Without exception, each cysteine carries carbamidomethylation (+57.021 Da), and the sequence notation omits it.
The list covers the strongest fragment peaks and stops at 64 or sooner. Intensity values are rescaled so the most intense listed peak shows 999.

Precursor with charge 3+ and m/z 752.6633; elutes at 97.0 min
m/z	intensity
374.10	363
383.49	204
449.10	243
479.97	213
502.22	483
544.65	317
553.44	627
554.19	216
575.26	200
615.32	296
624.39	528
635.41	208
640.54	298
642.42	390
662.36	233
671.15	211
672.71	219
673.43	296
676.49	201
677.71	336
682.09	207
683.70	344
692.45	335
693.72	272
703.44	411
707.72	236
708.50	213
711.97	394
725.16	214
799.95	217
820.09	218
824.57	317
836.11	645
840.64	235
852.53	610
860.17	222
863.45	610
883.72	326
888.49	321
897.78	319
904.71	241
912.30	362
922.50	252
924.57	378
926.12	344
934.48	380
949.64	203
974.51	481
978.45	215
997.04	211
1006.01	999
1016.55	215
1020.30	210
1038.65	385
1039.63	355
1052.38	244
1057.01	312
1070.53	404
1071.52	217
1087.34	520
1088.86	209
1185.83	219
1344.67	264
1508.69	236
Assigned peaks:
m/z 692.45: y6
m/z 912.30: y8
m/z 374.10: b4
m/z 502.22: b5
m/z 615.32: b6
m/z 974.51: b9
m/z 1087.34: b10
m/z 544.65: b10^2
m/z 1344.67: b12
m/z 672.71: b12^2
m/z 897.78: b16^2
m/z 926.12: b17^2
m/z 1006.01: b18^2
m/z 824.57: b15-H2O^2
m/z 888.49: b16-H2O^2
m/z 997.04: b18-H2O^2
Candidate sequences:
- AACAQLN(-nh3)DFLQEYGTQGCQV, probability 0.40

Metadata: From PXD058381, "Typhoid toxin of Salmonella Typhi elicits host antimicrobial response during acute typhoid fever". Sample species: Homo sapiens. Sample details: material: blood plasma, immunodepleted of 14 abundant proteins. enzyme=trypsin. MS2 spectra: CID, acquired on LTQ Orbitrap Elite. Low-resolution MS/MS; allow 0.5 m/z on fragment masses.